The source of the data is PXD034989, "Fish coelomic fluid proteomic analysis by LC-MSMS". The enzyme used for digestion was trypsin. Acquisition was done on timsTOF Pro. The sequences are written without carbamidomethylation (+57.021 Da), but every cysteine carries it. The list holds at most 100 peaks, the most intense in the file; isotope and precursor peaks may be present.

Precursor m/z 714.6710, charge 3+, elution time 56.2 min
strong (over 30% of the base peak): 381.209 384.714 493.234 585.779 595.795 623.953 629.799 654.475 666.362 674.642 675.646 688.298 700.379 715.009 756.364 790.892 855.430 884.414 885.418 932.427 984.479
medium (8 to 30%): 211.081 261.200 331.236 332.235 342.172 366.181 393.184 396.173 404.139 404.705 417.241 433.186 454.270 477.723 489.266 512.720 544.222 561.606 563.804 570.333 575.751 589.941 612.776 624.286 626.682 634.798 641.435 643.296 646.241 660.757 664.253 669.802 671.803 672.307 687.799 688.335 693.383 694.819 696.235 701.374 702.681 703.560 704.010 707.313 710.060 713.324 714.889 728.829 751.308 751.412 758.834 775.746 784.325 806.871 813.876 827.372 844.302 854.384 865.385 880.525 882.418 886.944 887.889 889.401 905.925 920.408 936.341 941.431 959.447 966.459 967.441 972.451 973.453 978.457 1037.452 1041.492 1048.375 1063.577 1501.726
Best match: ATTTHMLESWESAAHLDNK
Match probability: 99%
Calculated monoisotopic mass: 2140.9848 Da; Cleavages seen: 10 of 18; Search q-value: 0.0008; Measured neutral mass: 2140.991 Da; Stretches of unproven order: A1-T4, H5-M6, E8-S9, L16-D17, N18-K19
Assigned peaks:
y15++ 884.414
y8 855.430
y9 984.479
b7 756.364
y10++ 585.779
b17-H2O++ 932.427
b12++ 13C 688.298
b6 643.296
y4 489.266
y14-H2O++ 806.871
b17++ 941.431
b15++ 827.372
b12++ 687.799
b14++ 758.834
b9-H2O++ 477.723
y9-NH3 967.441
y9-H2O 966.459
b9 13C 973.453
b9 972.451